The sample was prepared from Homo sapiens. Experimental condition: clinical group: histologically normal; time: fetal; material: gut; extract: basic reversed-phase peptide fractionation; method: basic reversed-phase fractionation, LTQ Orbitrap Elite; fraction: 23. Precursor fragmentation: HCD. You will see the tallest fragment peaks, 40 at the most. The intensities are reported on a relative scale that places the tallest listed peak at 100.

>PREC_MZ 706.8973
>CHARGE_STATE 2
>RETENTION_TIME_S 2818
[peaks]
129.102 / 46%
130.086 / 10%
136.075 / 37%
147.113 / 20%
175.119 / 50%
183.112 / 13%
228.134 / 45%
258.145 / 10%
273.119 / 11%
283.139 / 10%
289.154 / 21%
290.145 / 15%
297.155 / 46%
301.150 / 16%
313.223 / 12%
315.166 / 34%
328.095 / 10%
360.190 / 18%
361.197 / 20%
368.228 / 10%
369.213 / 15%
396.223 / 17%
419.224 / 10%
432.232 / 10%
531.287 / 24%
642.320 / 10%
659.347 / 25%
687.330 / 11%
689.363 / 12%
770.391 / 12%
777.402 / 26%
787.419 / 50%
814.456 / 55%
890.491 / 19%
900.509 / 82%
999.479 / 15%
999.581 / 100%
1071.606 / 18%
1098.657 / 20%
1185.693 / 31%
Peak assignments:
175.119	y1 +R
290.145	y2 +D
531.287	y5 +GLA
659.347	y6 +Q
228.134	b2 +LN
315.166	b3 +S
273.119	y2-NH3
642.320	y6-NH3
297.155	b3-H2O
396.223	b4-H2O
283.139	internal NSV-H2O
301.150	internal NSV
Leading candidate: LNSVVLQQGLADR (very high)
PTMs: none
Chemical formula: C60H105N19O20
Theoretical neutral mass: 1411.7783 Da
Error: +1.2 ppm
From protein: Mitochondrial chaperone BCS1 (BCS1L, Q9Y276)
Residues: 188-200
Neutral mass: 1411.780 Da